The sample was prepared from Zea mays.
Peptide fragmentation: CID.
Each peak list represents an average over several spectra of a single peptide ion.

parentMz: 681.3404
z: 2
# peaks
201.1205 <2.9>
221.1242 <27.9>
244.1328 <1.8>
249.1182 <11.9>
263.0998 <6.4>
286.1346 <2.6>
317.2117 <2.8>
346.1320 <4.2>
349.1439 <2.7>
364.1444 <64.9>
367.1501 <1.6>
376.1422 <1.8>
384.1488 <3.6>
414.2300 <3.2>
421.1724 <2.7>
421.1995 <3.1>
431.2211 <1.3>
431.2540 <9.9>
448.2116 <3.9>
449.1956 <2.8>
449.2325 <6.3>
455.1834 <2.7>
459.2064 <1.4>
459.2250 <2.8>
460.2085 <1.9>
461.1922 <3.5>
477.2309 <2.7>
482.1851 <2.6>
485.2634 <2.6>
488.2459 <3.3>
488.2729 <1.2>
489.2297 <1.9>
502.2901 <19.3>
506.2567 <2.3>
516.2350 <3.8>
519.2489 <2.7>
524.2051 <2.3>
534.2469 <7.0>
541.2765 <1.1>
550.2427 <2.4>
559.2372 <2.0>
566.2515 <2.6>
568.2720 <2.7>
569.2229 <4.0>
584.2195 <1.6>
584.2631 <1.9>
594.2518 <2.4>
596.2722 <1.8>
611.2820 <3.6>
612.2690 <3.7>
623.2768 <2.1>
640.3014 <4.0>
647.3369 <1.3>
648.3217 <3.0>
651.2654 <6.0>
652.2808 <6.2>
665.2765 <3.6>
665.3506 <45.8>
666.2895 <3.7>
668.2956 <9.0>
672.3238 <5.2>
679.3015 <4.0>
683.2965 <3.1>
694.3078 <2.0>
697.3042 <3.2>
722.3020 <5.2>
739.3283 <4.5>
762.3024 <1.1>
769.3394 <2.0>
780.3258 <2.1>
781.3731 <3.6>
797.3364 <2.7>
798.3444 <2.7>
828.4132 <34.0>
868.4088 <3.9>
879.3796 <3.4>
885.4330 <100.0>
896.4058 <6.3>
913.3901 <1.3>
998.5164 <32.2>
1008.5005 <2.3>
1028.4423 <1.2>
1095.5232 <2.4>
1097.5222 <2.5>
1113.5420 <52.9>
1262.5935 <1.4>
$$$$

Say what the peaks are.
mz,ion
201.1205,y2-NH3
221.1242,a2
249.1182,b2
263.0998,internal FD
286.1346,internal DLG
317.2117,y3
346.1320,b3-H2O
349.1439,internal YAN
364.1444,b3
384.1488,internal GYY
414.2300,y4-NH3
431.2540,y4
448.2116,internal YANV
449.1956,internal DLGY
449.2325,a4
455.1834,internal GYYA
477.2309,b4
485.2634,y5-NH3
502.2901,y5
506.2567,a5
516.2350,b5-H2O
534.2469,b5
648.3217,y6-NH3
665.3506,y6
672.3238,prec-H2O(2+)
679.3015,b6-H2O
697.3042,b6
828.4132,y7
868.4088,y8-NH3
885.4330,y8
913.3901,b8-H2O
998.5164,y9
1095.5232,y10-H2O
1113.5420,y10

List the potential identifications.
TFDLGYYANVAK
Match confidence: firm

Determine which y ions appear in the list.
y3, y4, y5, y6, y7, y8, y9 and y10.

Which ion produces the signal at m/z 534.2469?
mz=534.2469; ion=b5; description=the first 5 residues (TFDLG), charge 1+

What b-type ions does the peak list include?
b2, b3, b4, b5 and b6.

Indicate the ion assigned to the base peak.
For m/z 885.4330, the assignment is y8: the last 8 residues (GYYANVAK), charge 1+.